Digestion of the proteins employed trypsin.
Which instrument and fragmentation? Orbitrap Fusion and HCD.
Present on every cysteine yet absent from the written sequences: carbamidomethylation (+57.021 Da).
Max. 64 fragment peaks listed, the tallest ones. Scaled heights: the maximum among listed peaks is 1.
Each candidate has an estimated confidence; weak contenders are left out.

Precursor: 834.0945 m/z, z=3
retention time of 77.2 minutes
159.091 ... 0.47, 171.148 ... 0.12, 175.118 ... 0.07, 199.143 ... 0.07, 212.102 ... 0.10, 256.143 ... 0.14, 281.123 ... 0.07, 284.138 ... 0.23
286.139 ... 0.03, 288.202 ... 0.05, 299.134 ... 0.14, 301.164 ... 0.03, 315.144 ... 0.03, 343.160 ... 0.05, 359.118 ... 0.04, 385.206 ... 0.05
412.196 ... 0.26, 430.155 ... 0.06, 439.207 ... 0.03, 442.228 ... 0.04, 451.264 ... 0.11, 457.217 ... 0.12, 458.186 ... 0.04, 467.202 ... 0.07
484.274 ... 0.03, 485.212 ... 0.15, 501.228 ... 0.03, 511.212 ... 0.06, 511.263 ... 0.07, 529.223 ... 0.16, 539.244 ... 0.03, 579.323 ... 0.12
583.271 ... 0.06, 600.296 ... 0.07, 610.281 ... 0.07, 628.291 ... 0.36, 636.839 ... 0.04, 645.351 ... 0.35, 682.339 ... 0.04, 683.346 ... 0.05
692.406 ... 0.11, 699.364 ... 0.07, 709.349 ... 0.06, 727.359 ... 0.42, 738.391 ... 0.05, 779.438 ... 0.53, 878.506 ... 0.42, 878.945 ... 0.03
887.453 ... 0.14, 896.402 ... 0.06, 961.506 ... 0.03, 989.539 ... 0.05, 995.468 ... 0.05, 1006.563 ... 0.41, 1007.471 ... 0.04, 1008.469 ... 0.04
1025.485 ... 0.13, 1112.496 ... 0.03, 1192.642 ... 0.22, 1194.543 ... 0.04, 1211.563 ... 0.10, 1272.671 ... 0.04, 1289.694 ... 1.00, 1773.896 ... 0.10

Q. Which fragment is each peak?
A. y1 +R = 175.118, y2 +L = 288.202, y3 +Y = 451.264, y4 +Q = 579.323, y5 +L = 692.406, y6 +S = 779.438, y7 +V = 878.506, y8 +Q = 1006.563, y9 +W = 1192.642, y10 +P = 1289.694, y10++ = 645.351, y11++ +W = 738.391, y14 +PNS = 1773.896, y14++ = 887.453, b2 +VV = 199.143, b5 +GGE = 442.228, b7 +DA = 628.291, b8 +V = 727.359, b11 +PNS = 1025.485, b12 +W = 1211.563, y8-NH3 = 989.539, y10-NH3 = 1272.671, y10-NH3++ = 636.839, y14-NH3++ = 878.945, b6-H2O = 539.244, b7-H2O = 610.281, b8-H2O = 709.349, b11-H2O = 1007.471, b12-NH3 = 1194.543, a2 = 171.148, a7 = 600.296, a8 = 699.364, int. PN = 212.102, int. WP-CO = 256.143, int. PNS-H2O = 281.123, int. WP = 284.138, int. DAV = 286.139, int. PNS = 299.134, int. WQ = 315.144, int. VGGE = 343.160, int. GGED = 359.118, int. PWQ = 412.196, int. PNSW = 485.212, int. PWQV = 511.263, imm W = 159.091, b11-H2O iso1 = 1008.469

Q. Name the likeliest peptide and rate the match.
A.
  VVGGEDAVPNSWPWQVSLQYLR [very strong]